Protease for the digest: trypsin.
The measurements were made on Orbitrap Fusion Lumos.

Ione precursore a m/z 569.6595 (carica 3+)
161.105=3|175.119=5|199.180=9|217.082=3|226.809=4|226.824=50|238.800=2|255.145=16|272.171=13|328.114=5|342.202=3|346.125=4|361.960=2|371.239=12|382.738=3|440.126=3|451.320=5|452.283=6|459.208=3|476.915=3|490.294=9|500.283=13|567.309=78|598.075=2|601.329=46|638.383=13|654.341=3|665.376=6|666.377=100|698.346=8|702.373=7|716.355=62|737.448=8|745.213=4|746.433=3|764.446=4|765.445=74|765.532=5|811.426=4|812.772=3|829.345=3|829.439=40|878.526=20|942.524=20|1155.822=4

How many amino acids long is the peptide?
It has 12 residues.

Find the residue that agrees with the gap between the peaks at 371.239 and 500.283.
Observed 129.044, residue mass 129.043, matched to glutamate (E).

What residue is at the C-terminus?
R (arginine).

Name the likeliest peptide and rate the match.
(tmtpro)-FDVVLIDTEVPR (prob. 0.99)

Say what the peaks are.
175.119: y1 | 217.082: DT internal | 255.145: y2-NH3 | 272.171: y2 | 328.114: DTE-H2O internal | 342.202: LID internal | 346.125: DTE internal | 371.239: y3 | 452.283: b1 | 459.208: IDTE internal | 500.283: y4 | 567.309: b2 | 601.329: y5 | 638.383: a3 | 666.377: b3 | 698.346: y6-H2O | 716.355: y6 | 737.448: a4 | 765.445: b4 | 811.426: y7-H2O | 829.439: y7 | 878.526: b5 | 942.524: y8

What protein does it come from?
Putative transcriptional regulator (Bd3101, Q6MIQ0), residues 63 to 74.

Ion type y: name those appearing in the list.
y1, y2, y3, y4, y5, y6, y7 and y8.

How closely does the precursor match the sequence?
That is an error of -0.5 ppm, since the calculated m/z is 569.6598.

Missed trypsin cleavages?
Zero.